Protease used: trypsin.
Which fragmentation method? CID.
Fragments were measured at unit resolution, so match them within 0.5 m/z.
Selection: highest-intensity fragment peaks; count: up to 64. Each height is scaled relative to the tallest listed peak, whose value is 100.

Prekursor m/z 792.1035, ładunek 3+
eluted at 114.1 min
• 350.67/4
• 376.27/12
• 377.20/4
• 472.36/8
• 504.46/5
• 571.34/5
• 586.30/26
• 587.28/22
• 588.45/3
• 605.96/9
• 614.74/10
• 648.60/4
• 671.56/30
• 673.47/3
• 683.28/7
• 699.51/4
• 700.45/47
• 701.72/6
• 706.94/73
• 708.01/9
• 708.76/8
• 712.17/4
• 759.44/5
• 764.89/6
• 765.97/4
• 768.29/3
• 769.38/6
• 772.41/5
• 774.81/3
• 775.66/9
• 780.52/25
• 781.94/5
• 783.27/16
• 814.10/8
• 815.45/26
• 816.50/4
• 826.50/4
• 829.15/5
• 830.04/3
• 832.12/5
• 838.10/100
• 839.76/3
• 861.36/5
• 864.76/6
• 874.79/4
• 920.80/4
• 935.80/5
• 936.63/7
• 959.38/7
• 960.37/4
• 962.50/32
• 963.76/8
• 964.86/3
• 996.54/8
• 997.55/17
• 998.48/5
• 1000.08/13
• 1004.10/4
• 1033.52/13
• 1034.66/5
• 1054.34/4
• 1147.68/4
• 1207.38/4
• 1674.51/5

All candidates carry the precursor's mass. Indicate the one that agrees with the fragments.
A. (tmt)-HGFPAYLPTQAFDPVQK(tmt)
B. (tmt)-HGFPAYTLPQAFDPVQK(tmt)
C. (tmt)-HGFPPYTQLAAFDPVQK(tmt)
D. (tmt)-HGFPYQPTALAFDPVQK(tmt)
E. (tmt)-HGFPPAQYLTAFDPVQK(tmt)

D, that is, (tmt)-HGFPYQPTALAFDPVQK(tmt). b and y ions that find a matching peak: 16 for A, 16 for B, 17 for C, 20 for D and 17 for E.

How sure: 99%
Fragment assignments: 350.67 -> y_4++, 376.27 -> y_1, 377.20 -> y_1 isotope, 571.34 -> b_3, 586.30 -> y_3-NH3, 605.96 -> b_9-H2O++, 614.74 -> b_9++, 671.56 -> b_10++, 699.51 -> y_11-H2O++, 700.45 -> y_4, 706.94 -> b_11++, 772.41 -> y_12++, 780.52 -> b_12++, 815.45 -> y_5, 816.50 -> y_5 isotope, 838.10 -> b_13++, 959.38 -> b_6, 960.37 -> b_6 isotope, 962.50 -> y_6, 1000.08 -> b_16++, 1033.52 -> y_7, 1034.66 -> y_7 isotope